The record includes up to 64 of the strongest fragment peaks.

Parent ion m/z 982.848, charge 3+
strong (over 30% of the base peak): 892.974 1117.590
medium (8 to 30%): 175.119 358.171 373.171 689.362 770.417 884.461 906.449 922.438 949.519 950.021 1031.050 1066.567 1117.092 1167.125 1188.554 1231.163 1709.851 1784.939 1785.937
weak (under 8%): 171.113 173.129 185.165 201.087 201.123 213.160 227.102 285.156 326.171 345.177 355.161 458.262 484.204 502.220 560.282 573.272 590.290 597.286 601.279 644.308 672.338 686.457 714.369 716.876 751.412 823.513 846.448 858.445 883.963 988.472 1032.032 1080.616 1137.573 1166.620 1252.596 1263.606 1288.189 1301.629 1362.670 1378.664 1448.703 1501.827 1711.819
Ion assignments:
175.119	y1 +R
686.457	y6
823.513	y7 +H
1080.616	y9 +QE
1501.827	y13
751.412	y13++
1784.939	y16 +PGE
892.974	y16++
949.519	y17++ +I
1031.050	y18++ +Y
1066.567	y19++ +A
1117.092	y20++ +T
1166.620	y21++ +V
201.123	b2 +LS
373.171	b4 +N(+0.98)G
714.369	b7 +IEV
883.963	y16-H2O++
884.461	y16-NH3++
355.161	b4-H2O
597.286	b6-H2O
173.129	a2
345.177	a4
171.113	internal GI
185.165	internal IV-CO
213.160	internal IV
950.021	y17++ 13C
1117.590	y20++ 13C
1167.125	y21++ 13C
1785.937	y16 13C
Putative peptide: LSN(+0.98)GIEVTAYIPGEGHNLQEHSIVLVR
Match confidence: 0.95
Molecular formula: C130H208N36O42
Matched intensity: 63%
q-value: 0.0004
Protein: Small ribosomal subunit protein uS12 (rpsL1, O70089)
Residues: 57-83
Species: Aquifex aeolicus
Observed mass: 2945.522 Da

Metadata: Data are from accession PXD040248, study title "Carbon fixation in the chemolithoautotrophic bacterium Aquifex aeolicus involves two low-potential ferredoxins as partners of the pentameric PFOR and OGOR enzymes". This sample is of Aquifex aeolicus origin. Recorded for this sample: strain: VF5; material: cells; medium: SME mineral medium with thiosulfate under H2/CO2; time: late exponential phase; extract: total protein extract (5% SDS), S-Trap digestion. Digestion: trypsin. Which instrument and fragmentation? Q Exactive and HCD.